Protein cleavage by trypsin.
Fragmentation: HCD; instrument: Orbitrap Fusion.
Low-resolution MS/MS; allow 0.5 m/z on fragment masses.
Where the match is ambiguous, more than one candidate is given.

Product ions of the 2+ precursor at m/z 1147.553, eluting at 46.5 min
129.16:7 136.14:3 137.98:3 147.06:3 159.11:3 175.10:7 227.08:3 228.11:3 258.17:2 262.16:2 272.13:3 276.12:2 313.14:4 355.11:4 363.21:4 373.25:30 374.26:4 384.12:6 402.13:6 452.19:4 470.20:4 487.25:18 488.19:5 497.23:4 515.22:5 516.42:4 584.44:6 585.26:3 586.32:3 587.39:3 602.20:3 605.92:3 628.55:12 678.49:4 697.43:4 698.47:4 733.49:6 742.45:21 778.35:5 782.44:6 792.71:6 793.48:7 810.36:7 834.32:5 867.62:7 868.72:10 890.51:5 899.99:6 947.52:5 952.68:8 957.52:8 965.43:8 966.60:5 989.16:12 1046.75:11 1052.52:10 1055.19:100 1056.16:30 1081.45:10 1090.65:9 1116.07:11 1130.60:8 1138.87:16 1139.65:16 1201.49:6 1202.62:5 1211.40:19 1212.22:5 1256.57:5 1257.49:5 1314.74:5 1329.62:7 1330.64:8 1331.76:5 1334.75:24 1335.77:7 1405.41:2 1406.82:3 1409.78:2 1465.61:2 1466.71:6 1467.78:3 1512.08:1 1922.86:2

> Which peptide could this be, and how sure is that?
DAGSALLSLHQEDQENVNPEK
How sure: confident

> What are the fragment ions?
373.25: y_3, 487.25: y_4, 1138.87: prec-H2O^2+, 628.55: b_7, 957.52: y_8, 965.43: b_10, 129.16: y_1-H2O, 1329.62: y_11, 384.12: b_5-H2O, 1466.71: y_12, 402.13: b_5, 1201.49: y_10, 966.60: b_10 iso1, 947.52: b_10-H2O, 488.19: y_4 iso1, 515.22: b_6, 1202.62: y_10 iso1, 890.51: y_15^2+, 697.43: b_8-H2O, 313.14: b_4-H2O, 497.23: b_6-H2O, 470.20: y_4-NH3, 586.32: y_5, 227.08: b_3-NH3, 147.06: y_1, 159.11: a_2, 1467.78: y_12 iso1, 276.12: y_2, 258.17: y_2-H2O, 1465.61: b_14

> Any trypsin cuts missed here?
Zero missed sites.

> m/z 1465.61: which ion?
m/z 1465.61: b_14, the first 14 residues (DAGSALLSLHQEDQ), charge 1+.